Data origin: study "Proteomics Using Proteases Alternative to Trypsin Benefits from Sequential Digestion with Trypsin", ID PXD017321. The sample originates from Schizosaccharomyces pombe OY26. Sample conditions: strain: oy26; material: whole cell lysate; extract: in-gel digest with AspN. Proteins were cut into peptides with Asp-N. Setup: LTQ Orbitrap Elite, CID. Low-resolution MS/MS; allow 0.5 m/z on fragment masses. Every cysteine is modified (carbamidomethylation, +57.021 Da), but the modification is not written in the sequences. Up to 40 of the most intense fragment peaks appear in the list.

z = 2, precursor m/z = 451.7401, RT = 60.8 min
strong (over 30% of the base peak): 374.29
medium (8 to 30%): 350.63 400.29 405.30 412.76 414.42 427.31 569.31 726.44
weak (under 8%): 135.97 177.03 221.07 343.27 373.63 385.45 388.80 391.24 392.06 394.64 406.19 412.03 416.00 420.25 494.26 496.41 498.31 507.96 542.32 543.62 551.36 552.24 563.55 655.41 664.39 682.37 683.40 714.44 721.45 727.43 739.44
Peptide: YGIAHLATG
Confidence: firm
Chemical formula: C41H63N11O12 | Calculated mass: 901.4658 Da | Share of listed intensity explained: 37% | Bond coverage: 8 of 8 | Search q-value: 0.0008 | From protein: Adenylate kinase (adk1, P33075) | Protein positions: 27-35 | Organism: Schizosaccharomyces pombe
Annotated peaks: b7 726.44 | b4 405.30 | b8^2 414.42 | y6 569.31 | y2 177.03 | y6-H2O 551.36 | b7 iso1 727.43 | y7 682.37 | y7-H2O 664.39 | b2 221.07 | y5 498.31 | b5 542.32 | b4 iso1 406.19 | y8 739.44 | y8-H2O 721.45 | y4-H2O 343.27 | b6 655.41 | y6-H2O iso1 552.24